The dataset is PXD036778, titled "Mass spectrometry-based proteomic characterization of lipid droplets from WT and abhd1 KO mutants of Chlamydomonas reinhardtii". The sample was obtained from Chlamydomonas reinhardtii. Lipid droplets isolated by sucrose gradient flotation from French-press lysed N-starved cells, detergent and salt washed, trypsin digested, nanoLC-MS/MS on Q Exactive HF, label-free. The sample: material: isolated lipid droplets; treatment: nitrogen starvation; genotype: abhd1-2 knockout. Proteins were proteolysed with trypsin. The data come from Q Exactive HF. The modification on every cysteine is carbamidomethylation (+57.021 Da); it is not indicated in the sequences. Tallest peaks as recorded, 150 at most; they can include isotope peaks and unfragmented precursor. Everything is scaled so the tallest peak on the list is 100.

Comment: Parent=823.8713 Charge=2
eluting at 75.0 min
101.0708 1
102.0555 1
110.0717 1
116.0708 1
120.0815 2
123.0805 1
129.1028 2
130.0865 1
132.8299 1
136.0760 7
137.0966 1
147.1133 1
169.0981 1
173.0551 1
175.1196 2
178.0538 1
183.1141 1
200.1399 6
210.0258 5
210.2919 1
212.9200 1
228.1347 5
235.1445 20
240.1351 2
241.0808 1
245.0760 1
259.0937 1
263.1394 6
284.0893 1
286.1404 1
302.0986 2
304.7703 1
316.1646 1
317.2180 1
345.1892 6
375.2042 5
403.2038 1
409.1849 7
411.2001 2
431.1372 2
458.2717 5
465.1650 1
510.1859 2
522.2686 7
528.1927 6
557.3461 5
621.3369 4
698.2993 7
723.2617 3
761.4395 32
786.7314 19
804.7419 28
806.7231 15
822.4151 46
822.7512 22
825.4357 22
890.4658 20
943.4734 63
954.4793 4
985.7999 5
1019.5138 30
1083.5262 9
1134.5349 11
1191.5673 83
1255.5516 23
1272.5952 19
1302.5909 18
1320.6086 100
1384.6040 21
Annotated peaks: 175.1196 -> y1; 409.1849 -> y3; 522.2686 -> y4; 621.3369 -> y5; 954.4793 -> y8; 1083.5262 -> y9; 1255.5516 -> y11; 1384.6040 -> y12; 263.1394 -> b2; 345.1892 -> y3-CH4SO; 458.2717 -> y4-CH4SO; 1019.5138 -> y9-CH4SO; 1134.5349 -> y10-CH4SO; 1191.5673 -> y11-CH4SO; 1320.6086 -> y12-CH4SO; 235.1445 -> a2; 102.0555 -> imm(E); 120.0815 -> imm(F); 136.0760 -> imm(Y)
Top candidate: YVEGDEEGFVISM(ox)R 0.99
Modified residues: oxidation on M13
Formula: C71H107N17O26S
Calculated monoisotopic mass: 1645.7294 Da
Explained intensity: 48%
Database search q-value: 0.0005
Protein: J domain-containing protein (CHLRE_06g260350v5, A0A2K3DMQ4)
Organism: Chlamydomonas reinhardtii
Residues whose order the peaks leave open: Y1-V2, G4-D5, E7-F9, S12-M13